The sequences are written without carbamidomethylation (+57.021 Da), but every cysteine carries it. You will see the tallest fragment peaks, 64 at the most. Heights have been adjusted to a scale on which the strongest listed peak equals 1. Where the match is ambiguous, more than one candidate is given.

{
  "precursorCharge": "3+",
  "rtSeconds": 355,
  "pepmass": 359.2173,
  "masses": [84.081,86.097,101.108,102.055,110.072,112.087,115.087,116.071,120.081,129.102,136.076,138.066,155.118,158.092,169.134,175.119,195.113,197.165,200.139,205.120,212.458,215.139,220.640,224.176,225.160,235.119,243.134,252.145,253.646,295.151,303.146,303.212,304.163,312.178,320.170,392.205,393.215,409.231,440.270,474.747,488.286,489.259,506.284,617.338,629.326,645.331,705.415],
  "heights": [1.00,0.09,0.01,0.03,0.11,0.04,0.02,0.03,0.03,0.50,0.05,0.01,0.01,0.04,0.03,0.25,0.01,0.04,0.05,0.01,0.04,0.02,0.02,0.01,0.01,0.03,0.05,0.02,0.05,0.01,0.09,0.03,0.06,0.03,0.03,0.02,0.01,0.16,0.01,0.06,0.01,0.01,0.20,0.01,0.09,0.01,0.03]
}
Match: KLEAKPPHR (near certain, 99%)
Elemental formula: C48H82N16O12 | Share of listed intensity explained: 61% | Bond coverage: 5 of 8 | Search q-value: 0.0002 | Neutral mass: 1074.630 Da
Assigned peaks: 84.081 (immonium K-NH3), 86.097 (immonium L/I), 101.108 (a1), 102.055 (immonium E), 110.072 (immonium H), 112.087 (immonium R-NH3), 158.092 (y1-NH3), 175.119 (y1), 205.120 (y3(2+)), 224.176 (b2-H2O), 225.160 (b2-NH3), 253.646 (y4(2+)), 295.151 (y2-NH3), 312.178 (y2), 392.205 (y3-NH3), 409.231 (y3), 489.259 (y4-NH3), 506.284 (y4), 705.415 (y6)

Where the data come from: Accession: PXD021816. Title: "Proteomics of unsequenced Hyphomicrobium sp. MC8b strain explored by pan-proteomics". Sampled organism(s): Hyphomicrobium sp. MC8b. Recorded for this sample: strain: MC8b; material: cells; medium: mineral minimal medium; time: exponential phase; genome: PRJEB40967. The protease here was trypsin. Which instrument? Q Exactive HF.